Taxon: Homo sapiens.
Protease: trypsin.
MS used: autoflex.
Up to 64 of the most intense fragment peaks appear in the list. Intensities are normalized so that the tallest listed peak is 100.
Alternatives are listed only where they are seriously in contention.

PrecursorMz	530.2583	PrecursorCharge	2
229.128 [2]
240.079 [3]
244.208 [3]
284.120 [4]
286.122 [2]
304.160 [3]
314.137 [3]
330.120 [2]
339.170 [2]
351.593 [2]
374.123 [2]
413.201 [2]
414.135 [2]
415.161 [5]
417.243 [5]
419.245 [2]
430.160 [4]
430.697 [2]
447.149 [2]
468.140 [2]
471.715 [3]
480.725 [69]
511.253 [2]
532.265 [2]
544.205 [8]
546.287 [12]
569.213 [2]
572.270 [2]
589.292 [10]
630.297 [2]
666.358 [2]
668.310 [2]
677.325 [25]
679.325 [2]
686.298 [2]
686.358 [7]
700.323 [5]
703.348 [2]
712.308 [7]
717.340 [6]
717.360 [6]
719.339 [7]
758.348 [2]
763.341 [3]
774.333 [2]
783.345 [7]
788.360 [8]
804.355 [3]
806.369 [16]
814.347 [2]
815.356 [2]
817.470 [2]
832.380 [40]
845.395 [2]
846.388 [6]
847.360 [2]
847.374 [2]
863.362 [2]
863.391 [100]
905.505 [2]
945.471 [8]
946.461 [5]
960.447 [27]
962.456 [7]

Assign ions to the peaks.
304.160 = y2, 417.243 = y3, 546.287 = y4, 677.325 = y5, 339.170 = y5(2+), 806.369 = y6, 863.391 = y7, 960.447 = y8, 480.725 = y8(2+), 788.360 = y6-H2O, 471.715 = y8-H2O(2+), 415.161 = internal PGEM, 544.205 = internal PGEME

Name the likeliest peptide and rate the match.
VPGEMEIER
Probability: 0.99

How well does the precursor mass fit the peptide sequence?
Error -4.3 ppm vs. calculated m/z 530.2606.

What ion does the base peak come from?
Assignment for m/z 863.391: y7, i.e. the last 7 residues (GEMEIER), charge 1+.

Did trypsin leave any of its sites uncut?
No.